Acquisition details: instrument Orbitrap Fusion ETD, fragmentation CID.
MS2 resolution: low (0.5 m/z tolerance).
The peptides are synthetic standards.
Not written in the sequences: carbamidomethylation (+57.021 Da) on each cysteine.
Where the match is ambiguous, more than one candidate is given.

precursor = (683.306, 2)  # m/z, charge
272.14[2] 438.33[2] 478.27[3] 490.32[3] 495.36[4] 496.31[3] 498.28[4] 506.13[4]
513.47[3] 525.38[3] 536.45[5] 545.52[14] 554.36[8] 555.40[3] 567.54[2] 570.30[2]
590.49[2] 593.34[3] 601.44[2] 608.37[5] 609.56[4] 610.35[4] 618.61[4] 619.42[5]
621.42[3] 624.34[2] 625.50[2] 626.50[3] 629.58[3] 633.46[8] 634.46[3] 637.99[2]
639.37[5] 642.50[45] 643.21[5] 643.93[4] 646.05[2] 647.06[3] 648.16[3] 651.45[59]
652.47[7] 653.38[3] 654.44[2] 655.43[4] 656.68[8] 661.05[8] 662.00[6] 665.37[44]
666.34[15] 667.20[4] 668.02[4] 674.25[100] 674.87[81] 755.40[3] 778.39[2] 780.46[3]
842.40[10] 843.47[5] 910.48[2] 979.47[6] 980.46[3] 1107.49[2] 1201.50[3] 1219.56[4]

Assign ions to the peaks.
- 438.33: y4
- 495.36: y5 +G
- 608.37: y6 +L
- 755.40: y7 +M[Oxidation]
- 842.40: y8 +S
- 979.47: y9 +H
- 1107.49: y10 +Q
- 478.27: y5-NH3
- 545.52: y10-H2O^2
- 506.13: b4-H2O
- 593.34: b5-H2O
- 910.48: b8-H2O
- 1201.50: b11-H2O
- 674.25: precursor-H2O^2
- 980.46: y9 13C

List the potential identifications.
EEQHSM[Oxidation]LGSGFK - fairly high

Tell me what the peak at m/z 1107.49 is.
Peak at m/z 1107.49, assigned y10: the last 10 residues (QHSMLGSGFK), charge 1+.

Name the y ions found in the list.
y4, y5, y6, y7, y8, y9 and y10.